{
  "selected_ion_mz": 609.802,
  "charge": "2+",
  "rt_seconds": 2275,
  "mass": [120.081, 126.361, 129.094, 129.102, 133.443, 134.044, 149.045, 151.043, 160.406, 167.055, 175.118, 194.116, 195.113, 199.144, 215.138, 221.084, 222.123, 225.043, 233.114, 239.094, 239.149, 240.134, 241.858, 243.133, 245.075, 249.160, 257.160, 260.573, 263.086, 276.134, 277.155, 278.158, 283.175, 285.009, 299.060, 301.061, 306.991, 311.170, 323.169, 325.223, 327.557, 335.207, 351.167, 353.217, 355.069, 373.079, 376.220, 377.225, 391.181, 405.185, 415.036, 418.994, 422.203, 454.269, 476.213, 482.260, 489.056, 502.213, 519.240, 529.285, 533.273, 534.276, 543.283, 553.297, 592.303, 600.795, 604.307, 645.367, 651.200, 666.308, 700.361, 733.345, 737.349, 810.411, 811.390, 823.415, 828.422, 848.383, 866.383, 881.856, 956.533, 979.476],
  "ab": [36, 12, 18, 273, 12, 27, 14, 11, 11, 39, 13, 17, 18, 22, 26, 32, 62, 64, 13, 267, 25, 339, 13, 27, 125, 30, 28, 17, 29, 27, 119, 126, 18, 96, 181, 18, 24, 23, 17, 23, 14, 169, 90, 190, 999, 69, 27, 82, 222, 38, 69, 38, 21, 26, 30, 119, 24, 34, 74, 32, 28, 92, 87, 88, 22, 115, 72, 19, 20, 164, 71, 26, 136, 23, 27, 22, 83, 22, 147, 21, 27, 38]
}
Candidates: {"(-17.03)-QKLEAFQKED": 0.99}
PTMs: cyclisation to pyroglutamate on the N-terminus | Explained intensity: 48% | Bonds covered: 8 of 9 | Source protein: Sorting nexin-31 (SNX31, Q8N9S9) | Position in protein: 245-254 | Species: Homo sapiens | Residues the ladder does not order: Q1-K2
Interpreted peaks: 240.134 (b2); 391.181 (y3); 353.217 (b3); 335.207 (b3-H2O); 666.308 (y5); 866.383 (y7); 737.349 (y6); 245.075 (y2-H2O); 482.260 (b4); 277.155 (b5++); 600.795 (parent-H2O++); 534.276 (b9-H2O++); 553.297 (b5); 543.283 (b9++); 828.422 (b7); 519.240 (y4); 700.361 (b6); 222.123 (b2-H2O); 979.476 (y8); 120.081 (imm. F); 502.213 (y4-NH3); 476.213 (internal EAFQ); 263.086 (y2); 533.273 (internal FQKE); 257.160 (internal QK); 243.133 (internal LE); 134.044 (y1); 811.390 (b7-NH3); 276.134 (internal FQ); 215.138 (internal LE-CO); 454.269 (a4); 810.411 (b7-H2O); 325.223 (a3); 848.383 (y7-H2O)

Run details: Species sampled: Homo sapiens. The method of fragmentation was HCD.